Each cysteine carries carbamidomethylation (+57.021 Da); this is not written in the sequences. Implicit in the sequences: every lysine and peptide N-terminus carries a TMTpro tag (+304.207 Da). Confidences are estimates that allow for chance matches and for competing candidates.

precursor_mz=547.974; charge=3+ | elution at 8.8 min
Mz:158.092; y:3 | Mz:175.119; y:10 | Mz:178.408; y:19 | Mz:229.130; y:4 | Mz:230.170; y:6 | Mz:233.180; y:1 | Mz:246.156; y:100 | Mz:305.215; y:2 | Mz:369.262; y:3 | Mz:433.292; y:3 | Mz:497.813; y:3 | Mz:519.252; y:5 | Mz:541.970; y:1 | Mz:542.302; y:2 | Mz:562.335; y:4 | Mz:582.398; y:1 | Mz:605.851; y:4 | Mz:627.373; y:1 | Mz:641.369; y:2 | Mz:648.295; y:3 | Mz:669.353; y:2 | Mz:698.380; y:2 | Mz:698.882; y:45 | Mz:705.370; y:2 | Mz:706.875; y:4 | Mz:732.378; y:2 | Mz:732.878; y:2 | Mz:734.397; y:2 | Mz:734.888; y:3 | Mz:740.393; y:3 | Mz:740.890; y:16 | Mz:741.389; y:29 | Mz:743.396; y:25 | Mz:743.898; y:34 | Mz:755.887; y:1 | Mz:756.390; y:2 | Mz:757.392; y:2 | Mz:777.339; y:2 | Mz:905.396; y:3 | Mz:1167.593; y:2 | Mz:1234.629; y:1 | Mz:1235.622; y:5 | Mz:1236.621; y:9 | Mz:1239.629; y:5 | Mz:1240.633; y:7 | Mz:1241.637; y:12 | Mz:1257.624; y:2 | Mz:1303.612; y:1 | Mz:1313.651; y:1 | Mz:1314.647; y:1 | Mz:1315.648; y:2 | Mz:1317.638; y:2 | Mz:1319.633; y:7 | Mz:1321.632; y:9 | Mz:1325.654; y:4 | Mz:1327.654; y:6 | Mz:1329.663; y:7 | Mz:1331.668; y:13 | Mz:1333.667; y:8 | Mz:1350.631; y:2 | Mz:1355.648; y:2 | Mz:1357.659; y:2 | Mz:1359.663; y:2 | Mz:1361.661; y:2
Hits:
* KQEESADAR	0.99
Modified residues: only the fixed ones
Molecular formula: C56[13C]14H118N16[15N]4O24
Monoisotopic mass: 1640.8979 Da
Protein match: Protein flightless-1 homolog (FLII, Q13045)
Neutral mass: 1640.900 Da
Peak annotations:
158.092,y1-NH3
175.119,y1
229.130,y2-NH3
246.156,y2
305.215,tag ion
369.262,b1(2+)
433.292,b2(2+)
497.813,b3(2+)
519.252,y5
541.970,precursor-H2O(3+)
542.302,precursor-NH3(3+)
562.335,b4(2+)
605.851,b5(2+)
641.369,b6(2+)
648.295,y6
698.882,b7(2+)
734.397,b8(2+)
777.339,y7
905.396,y8

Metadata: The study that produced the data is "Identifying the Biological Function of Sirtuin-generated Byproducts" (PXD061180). Biological source: Homo sapiens. Sample conditions: strain: HCT116; material: cell lysate; extract: soluble fraction after 48-58 °C heat gradient; multiplexed treatments: water control, O-acetyl-ADP-ribose, ADP-ribose, nicotinamide, NAD, AMP (1 mM each). Digestion: trypsin. Acquired on Orbitrap Fusion Lumos with HCD.